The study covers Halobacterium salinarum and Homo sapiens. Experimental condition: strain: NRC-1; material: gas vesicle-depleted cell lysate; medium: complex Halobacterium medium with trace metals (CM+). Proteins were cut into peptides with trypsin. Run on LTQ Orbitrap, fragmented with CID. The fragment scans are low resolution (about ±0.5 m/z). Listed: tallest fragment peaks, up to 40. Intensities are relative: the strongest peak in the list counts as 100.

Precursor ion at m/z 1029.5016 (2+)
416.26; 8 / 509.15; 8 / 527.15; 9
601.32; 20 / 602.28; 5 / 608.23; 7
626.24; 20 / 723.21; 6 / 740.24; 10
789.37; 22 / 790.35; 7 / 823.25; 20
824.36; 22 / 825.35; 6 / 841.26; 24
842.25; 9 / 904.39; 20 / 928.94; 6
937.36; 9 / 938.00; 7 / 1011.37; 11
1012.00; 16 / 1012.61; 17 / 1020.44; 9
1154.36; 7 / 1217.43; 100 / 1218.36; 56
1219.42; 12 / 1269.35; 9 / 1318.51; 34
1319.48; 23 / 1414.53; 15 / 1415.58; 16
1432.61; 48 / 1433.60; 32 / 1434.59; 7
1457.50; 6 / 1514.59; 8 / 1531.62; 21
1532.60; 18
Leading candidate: ALGADVVNTPTDDGMGGAIQR
Match confidence: almost certain
Intensity explained: 90%
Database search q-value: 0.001
From protein: Cysteine synthase (yrhA, Q9HRP3)
Residues: 58-78
Protein's organism: Halobacterium salinarum
Peaks accounted for:
mz,ion
416.26,y3
509.15,b6-H2O
527.15,b6
601.32,y6
602.28,y6 iso1
608.23,b7-H2O
626.24,b7
723.21,b8-NH3
740.24,b8
789.37,y8
790.35,y8 iso1
823.25,b9-H2O
824.36,b9-NH3
825.35,b9-NH3 iso1
841.26,b9
842.25,b9 iso1
904.39,y9
937.36,y19 2+
1011.37,a11
1020.44,precursor-H2O 2+
1154.36,b12
1217.43,y12
1218.36,y12 iso1
1269.35,b13
1318.51,y13
1319.48,y13 iso1
1414.53,y14-H2O
1415.58,y14-NH3
1432.61,y14
1433.60,y14 iso1
1457.50,b15
1531.62,y15
1532.60,y15 iso1